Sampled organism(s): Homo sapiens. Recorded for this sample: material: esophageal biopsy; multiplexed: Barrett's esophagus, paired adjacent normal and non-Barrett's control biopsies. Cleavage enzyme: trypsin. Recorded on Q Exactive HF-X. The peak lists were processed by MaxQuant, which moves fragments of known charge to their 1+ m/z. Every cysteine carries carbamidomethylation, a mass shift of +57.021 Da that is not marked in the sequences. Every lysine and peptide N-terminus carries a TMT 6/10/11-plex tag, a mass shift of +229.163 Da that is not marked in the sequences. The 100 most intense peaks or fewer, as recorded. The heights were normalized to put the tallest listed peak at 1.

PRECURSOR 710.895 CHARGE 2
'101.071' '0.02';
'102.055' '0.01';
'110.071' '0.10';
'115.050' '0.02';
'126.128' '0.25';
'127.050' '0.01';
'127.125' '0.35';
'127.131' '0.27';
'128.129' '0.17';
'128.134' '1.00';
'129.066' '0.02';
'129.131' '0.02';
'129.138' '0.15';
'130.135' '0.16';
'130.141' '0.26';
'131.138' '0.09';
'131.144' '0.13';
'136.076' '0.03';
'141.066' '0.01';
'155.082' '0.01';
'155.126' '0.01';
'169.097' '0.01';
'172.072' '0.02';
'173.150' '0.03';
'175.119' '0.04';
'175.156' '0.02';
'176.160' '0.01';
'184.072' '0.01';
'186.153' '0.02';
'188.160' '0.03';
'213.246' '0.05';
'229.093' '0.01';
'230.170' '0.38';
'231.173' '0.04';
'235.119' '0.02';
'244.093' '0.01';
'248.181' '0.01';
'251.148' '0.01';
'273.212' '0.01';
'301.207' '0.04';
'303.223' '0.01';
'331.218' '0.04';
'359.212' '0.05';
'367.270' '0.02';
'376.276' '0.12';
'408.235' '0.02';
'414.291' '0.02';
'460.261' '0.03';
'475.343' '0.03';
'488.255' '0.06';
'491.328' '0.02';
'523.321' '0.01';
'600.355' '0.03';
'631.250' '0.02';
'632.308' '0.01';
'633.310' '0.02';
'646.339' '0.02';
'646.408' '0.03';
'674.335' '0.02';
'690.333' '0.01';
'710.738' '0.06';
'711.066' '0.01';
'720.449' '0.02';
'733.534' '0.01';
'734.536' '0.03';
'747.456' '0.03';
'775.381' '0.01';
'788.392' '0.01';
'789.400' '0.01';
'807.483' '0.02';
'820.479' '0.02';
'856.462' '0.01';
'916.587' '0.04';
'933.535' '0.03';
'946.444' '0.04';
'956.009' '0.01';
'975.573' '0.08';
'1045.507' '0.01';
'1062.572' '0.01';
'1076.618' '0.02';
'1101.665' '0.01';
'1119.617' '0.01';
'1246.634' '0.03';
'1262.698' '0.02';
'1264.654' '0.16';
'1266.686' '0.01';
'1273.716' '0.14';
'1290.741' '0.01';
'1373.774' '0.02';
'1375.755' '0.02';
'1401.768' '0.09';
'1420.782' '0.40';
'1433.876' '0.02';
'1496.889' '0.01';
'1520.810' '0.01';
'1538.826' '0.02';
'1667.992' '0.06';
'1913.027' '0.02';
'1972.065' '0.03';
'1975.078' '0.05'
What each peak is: 102.055 -> immonium E | 126.128 -> reporter | 127.125 -> reporter | 127.131 -> reporter | 128.129 -> reporter | 128.134 -> reporter | 129.131 -> reporter | 129.138 -> reporter | 130.135 -> reporter | 130.141 -> reporter | 131.138 -> reporter | 131.144 -> reporter | 230.170 -> intact tag | 231.173 -> intact tag isotope | 331.218 -> a1 | 359.212 -> b1 | 376.276 -> y1 | 460.261 -> a2 | 475.343 -> y2 | 488.255 -> b2 | 646.339 -> a3 | 646.408 -> y4 | 674.335 -> b3 | 747.456 -> y5 | 775.381 -> b4 | 933.535 -> y6 | 946.444 -> b6 | 1045.507 -> b7 | 1062.572 -> y7 | 1420.782 -> p
Leading candidate: EEWTGNVK [99%]
Modified residues: only the fixed ones; Molecular formula: C58[13C]8H103N13[15N]2O19; Calculated mass: 1419.7764 Da; Cleavages seen: 6 of 7; Termini: one end was not made by the enzyme